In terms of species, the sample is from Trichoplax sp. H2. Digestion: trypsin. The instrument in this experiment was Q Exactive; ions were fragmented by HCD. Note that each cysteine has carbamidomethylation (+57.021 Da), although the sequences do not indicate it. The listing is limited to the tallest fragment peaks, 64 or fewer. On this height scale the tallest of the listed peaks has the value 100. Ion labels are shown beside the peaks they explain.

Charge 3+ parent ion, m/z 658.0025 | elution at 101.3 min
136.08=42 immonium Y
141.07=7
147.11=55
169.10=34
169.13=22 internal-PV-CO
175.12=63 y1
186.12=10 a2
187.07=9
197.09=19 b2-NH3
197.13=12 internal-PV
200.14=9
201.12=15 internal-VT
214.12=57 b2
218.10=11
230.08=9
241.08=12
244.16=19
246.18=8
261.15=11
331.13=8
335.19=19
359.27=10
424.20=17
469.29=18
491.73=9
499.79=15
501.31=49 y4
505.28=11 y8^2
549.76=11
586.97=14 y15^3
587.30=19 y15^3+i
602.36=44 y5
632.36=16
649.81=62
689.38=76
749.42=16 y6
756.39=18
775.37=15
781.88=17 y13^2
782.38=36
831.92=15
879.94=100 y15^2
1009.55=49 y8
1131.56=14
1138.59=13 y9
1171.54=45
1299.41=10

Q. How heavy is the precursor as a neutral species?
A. With 1.00728 as the proton mass, (m/z − 1.00728) × 3 = 1970.986 Da.

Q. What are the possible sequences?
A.
#1 VNPVTGHEEPYFTPTKR | 99%